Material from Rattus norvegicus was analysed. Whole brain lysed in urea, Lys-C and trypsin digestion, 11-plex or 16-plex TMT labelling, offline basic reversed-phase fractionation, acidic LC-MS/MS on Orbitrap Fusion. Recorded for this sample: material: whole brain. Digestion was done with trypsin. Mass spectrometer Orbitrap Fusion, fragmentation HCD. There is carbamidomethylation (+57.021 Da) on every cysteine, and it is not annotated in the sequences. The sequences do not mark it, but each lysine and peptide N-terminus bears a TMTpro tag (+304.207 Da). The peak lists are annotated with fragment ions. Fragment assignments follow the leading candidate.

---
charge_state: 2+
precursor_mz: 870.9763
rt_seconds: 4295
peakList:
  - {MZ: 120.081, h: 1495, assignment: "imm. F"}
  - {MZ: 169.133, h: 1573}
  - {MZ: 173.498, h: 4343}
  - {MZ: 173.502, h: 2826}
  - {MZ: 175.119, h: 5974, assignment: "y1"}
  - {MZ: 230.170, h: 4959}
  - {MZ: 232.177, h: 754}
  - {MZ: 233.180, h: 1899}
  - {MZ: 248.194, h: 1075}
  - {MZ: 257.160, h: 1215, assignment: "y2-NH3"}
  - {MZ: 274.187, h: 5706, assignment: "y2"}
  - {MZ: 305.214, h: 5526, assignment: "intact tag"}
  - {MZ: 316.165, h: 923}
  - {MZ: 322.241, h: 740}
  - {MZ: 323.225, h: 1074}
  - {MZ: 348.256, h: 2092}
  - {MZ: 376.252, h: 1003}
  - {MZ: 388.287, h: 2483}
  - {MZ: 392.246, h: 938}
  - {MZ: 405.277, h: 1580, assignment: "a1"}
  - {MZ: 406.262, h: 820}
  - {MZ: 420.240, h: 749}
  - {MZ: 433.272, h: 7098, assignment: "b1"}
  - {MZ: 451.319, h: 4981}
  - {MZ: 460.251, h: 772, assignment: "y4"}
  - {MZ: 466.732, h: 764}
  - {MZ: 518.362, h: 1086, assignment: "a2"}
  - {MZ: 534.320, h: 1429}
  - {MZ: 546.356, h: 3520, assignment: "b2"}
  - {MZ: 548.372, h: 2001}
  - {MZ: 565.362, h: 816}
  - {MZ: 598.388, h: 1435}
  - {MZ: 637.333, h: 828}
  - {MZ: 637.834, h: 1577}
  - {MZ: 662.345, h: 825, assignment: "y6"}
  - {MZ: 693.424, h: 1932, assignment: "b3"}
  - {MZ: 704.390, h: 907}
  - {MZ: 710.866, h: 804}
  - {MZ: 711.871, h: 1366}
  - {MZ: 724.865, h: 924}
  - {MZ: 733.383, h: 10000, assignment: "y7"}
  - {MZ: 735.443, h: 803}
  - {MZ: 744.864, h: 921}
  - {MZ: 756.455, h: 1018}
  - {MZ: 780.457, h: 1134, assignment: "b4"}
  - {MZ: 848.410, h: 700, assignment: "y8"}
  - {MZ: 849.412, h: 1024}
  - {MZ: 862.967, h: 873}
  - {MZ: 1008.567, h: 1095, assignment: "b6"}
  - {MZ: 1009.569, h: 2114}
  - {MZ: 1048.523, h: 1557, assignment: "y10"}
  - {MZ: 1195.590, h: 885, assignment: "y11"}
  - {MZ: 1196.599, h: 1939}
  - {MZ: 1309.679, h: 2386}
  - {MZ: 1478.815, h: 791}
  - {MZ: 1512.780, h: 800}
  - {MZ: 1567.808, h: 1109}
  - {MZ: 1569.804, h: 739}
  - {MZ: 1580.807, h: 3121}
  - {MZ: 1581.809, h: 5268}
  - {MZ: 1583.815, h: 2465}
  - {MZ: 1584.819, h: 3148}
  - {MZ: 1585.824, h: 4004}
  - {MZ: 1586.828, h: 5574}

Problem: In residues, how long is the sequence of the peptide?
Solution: Its length is 13 residues.

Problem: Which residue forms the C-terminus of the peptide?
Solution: Arginine, symbol R.

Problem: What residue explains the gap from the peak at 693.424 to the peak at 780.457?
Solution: The distance between the peaks is 87.033, which fits the residue mass of serine (S), 87.032.

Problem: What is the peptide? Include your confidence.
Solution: QLFSIDATTGEVR (secure, 99%)

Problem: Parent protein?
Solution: Cadherin-related neuronal receptor c2 (Pcdhac2, Q767H7), residues 305 to 317.